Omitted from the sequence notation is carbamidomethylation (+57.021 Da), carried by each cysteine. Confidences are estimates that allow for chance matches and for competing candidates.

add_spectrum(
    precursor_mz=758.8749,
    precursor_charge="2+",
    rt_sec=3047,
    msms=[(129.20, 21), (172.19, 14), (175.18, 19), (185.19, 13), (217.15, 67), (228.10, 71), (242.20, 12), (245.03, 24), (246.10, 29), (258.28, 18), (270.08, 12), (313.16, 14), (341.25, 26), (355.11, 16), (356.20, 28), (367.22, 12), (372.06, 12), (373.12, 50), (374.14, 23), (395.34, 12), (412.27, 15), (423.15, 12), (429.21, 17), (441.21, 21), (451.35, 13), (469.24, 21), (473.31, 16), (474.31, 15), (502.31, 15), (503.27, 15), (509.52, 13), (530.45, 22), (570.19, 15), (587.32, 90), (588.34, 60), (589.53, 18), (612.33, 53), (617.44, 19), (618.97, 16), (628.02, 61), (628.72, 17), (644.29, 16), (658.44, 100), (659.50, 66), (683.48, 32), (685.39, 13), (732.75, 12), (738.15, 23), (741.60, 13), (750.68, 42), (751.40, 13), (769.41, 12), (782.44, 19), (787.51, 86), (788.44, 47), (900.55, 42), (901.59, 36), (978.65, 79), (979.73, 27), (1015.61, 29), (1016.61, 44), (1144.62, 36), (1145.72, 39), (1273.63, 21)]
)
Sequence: MLQEDLEAGGGQLR (confidence 99%)
Modified residues: none | Calculated monoisotopic mass: 1515.7351 Da | Intensity explained: 36% | Bond coverage: 9 of 13 | Stretches of unproven order: M1-Q3, G11-L13
What each peak is: {"175.18": "y1", "473.31": "y4", "530.45": "y5", "587.32": "y6", "658.44": "y7", "787.51": "y8", "900.55": "y9", "1015.61": "y10", "1144.62": "y11", "373.12": "b3", "502.31": "b4", "617.44": "b5", "769.41": "y8-H2O", "356.20": "b3-NH3", "217.15": "a2", "788.44": "y8 M+1"}

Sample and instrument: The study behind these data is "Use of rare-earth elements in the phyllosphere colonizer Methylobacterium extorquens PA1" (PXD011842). Material from Methylorubrum extorquens PA1 was analysed. The sample: strain: PA1; material: bacterial cells. Cleavage enzyme: trypsin. The peptide ions were fragmented by HCD; the mass spectrometer was Orbitrap Fusion. Fragment m/z values are accurate only to about 0.5.